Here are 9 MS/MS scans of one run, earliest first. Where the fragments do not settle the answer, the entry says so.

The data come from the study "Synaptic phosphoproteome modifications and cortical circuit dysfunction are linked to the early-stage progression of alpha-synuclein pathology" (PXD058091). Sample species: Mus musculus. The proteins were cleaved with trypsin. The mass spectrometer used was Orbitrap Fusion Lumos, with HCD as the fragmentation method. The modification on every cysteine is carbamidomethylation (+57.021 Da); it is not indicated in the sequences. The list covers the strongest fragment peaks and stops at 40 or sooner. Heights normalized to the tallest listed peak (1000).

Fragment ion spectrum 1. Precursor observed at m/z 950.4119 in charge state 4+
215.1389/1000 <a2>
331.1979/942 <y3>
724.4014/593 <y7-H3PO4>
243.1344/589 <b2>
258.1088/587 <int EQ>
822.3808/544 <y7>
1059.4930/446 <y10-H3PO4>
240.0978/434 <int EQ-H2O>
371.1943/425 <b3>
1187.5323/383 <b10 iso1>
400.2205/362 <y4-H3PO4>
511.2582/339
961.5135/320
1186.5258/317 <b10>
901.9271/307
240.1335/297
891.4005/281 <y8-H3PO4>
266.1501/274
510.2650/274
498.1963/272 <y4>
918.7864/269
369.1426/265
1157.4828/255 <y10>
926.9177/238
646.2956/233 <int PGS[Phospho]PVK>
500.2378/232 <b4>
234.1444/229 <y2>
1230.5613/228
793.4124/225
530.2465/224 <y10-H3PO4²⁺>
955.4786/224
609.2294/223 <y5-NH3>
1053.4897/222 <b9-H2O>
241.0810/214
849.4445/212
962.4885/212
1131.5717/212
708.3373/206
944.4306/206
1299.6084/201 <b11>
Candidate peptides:
1. LEQEQEGEKDIATEKPGS[Phospho]PVKST[Phospho]PAS[Phospho]PVQS[Phospho]PSK (prob. 35%)
2. LEQEQEGEKDIATEKPGS[Phospho]PVKS[Phospho]TPAS[Phospho]PVQS[Phospho]PSK (prob. 20%)
3. LEQEQEGEKDIAT[Phospho]EKPGS[Phospho]PVKSTPAS[Phospho]PVQS[Phospho]PSK (prob. 10%)
4. LEQEQEGEKDIAT[Phospho]EKPGSPVKST[Phospho]PAS[Phospho]PVQS[Phospho]PSK (prob. 10%)
The fragments leave the site open.

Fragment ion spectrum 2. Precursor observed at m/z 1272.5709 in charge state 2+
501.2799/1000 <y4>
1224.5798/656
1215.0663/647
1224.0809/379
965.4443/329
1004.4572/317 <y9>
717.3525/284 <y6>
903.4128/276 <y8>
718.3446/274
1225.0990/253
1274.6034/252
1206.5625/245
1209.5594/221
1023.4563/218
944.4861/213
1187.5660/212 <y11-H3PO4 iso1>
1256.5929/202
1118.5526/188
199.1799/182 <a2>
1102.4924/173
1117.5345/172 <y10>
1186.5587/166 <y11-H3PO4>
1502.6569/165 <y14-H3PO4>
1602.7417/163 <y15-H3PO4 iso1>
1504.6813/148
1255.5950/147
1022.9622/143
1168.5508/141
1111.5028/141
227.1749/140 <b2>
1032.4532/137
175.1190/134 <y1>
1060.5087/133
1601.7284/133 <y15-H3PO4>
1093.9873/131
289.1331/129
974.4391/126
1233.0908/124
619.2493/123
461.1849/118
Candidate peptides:
1. IISANGCKVDNSS[Phospho]LTGESEPQTR at M+1 (prob. 75%)
2. IISANGCKVDNS[Phospho]SLTGESEPQTR at M+1 (prob. 10%)
The fragments leave the site open.
From protein: Sodium/potassium-transporting ATPase subunit alpha-1 (Atp1a1, Q8VDN2) | Residues: 205-227

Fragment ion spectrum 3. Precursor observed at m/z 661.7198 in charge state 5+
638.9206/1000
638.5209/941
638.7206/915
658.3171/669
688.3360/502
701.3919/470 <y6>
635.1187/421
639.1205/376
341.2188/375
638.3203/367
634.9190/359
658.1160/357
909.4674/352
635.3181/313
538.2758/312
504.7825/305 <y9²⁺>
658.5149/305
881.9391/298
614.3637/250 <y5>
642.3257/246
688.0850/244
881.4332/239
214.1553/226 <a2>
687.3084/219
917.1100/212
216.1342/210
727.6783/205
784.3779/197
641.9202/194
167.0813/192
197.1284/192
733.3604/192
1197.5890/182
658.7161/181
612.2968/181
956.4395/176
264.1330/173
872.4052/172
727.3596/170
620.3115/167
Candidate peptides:
1. QLSKPLSERTNSSDSERS[Phospho]PDLGHSTQIPR at M+2 (prob. 10%)
2. QLSKPLSERTN[Deamidated]S[Phospho]SDSERSPDLGHSTQIPR at M+1 (prob. 10%)
3. QLS[Phospho]KPLSERTNSSDSERSPDLGHSTQIPR at M+2 (prob. 5%)
4. QLSKPLS[Phospho]ERTNSSDSERSPDLGHSTQIPR at M+2 (prob. 5%)

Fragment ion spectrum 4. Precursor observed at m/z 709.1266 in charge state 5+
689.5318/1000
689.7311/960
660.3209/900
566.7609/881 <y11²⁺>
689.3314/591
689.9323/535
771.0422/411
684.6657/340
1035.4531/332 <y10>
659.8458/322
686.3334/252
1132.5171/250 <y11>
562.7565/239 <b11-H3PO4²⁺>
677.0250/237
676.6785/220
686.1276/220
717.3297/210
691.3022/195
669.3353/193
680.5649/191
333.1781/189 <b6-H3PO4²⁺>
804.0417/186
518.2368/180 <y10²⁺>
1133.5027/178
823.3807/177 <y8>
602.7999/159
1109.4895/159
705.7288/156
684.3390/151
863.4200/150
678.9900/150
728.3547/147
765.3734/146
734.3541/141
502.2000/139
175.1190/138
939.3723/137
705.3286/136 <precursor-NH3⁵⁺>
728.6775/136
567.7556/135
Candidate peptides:
1. RERPGS[Phospho]TGEGDLVSLRENDMKPPDNTDSASTK at M+2 (prob. 50%)
2. RERPGST[Phospho]GEGDLVSLRENDMKPPDNTDSASTK at M+2 (prob. 10%)
The fragments leave the site open.

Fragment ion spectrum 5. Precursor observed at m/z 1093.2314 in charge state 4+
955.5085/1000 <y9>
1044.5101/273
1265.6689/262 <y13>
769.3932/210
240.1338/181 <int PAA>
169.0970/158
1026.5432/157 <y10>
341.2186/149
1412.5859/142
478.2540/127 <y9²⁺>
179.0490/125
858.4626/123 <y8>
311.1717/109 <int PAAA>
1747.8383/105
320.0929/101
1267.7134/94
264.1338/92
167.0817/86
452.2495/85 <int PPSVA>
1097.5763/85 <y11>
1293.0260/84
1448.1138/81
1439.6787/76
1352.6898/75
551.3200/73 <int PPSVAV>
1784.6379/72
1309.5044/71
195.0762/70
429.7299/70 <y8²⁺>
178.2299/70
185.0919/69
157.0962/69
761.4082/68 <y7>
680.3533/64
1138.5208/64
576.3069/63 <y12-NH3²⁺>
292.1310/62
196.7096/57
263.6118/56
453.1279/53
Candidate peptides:
1. VKLDDDSEEDEESRECQESTSSVANPS[Phospho]PAAAPPSVAVEEK at M+1 (prob. 10%)
2. VKLDDDSEEDEESRECQESTSS[Phospho]VANPSPAAAPPSVAVEEK at M+1 (prob. 10%)
3. VKLDDDS[Phospho]EEDEESRECQESTSSVANPSPAAAPPSVAVEEK at M+1 (prob. 10%)
4. VKLDDDSEEDEESRECQES[Phospho]TSSVANPSPAAAPPSVAVEEK at M+1 (prob. 10%)
The fragments leave the site open.

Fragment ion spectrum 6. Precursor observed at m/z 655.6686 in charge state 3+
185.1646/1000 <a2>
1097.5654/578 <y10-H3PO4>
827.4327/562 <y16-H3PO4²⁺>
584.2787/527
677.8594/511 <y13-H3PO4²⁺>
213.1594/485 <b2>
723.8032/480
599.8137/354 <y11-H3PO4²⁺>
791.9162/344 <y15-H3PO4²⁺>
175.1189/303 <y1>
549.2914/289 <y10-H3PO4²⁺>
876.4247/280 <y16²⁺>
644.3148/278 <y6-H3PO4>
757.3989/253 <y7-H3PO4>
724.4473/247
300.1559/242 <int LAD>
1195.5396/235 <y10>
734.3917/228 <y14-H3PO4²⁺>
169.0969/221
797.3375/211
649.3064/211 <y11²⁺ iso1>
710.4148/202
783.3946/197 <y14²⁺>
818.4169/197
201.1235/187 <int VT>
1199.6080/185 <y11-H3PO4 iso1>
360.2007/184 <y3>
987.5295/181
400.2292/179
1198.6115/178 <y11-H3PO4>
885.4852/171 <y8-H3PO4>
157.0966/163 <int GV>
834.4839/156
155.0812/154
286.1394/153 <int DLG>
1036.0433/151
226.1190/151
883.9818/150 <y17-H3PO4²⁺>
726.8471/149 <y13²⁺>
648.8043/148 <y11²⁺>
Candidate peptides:
1. VLADLGVTPDKITNS[Phospho]GQR at M+1 (prob. 50%)
2. VLADLGVTPDKIT[Phospho]NSGQR at M+1 (prob. 45%)
The fragments leave the site open.
From protein: Protein kinase C epsilon type (Prkce, P16054) | Residues: 302-319

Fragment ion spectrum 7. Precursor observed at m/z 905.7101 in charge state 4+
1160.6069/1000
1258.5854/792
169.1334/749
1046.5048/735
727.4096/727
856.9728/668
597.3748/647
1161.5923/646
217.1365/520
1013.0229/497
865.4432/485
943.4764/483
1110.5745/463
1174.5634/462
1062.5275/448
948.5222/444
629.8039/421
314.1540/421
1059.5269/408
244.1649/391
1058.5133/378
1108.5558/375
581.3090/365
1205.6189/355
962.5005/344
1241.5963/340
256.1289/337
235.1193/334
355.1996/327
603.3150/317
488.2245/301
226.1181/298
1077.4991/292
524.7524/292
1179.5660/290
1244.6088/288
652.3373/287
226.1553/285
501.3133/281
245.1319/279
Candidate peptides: no reliable match

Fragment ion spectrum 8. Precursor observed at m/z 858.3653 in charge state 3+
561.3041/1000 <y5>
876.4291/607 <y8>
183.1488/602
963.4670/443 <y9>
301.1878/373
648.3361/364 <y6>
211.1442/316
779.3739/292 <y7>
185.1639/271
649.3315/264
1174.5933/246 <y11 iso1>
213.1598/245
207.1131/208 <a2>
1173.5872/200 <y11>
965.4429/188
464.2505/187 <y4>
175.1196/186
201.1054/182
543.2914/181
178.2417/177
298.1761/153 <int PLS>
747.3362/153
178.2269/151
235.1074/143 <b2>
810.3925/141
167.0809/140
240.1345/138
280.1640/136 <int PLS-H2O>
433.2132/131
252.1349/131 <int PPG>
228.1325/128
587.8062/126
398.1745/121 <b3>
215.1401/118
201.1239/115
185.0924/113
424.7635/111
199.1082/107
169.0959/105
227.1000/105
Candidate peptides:
1. YAYFN[Deamidated]GCS[Phospho]SPTAPLSPMSPPGYK (prob. 60%)
2. YAYFNGCSS[Phospho]PTAPLSPMSPPGYK at M+1 (prob. 20%)
3. YAYFNGCS[Phospho]SPTAPLSPMSPPGYK at M+1 (prob. 5%)
4. YAYFNGCSSPT[Phospho]APLSPMSPPGYK at M+1 (prob. 5%)
From protein: Gap junction alpha-1 protein (Gja1, P23242) | Residues: 265-287

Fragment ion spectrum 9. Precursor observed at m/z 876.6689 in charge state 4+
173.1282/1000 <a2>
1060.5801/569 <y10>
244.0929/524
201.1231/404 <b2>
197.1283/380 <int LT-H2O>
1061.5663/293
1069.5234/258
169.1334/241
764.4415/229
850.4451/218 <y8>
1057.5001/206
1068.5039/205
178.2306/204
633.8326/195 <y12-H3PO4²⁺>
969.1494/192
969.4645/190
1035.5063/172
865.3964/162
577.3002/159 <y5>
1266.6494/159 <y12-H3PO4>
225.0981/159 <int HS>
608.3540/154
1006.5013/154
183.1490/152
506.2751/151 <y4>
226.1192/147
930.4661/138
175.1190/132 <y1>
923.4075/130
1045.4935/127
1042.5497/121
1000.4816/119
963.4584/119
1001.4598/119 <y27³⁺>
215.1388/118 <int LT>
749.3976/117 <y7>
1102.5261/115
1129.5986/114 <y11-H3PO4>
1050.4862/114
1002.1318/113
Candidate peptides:
1. SLTSLDTALAELRDN[Deamidated]HSQADHS[Phospho]PLTTAAPFSR (prob. 45%)
2. SLTSLDTALAELRDNHSQADHS[Phospho]PLTTAAPFSR at M+1 (prob. 30%)
3. SLTSLDTALAELRDNHSQ[Deamidated]ADHS[Phospho]PLTTAAPFSR (prob. 10%)
Deamidation and a 13C precursor both add about 1 Da.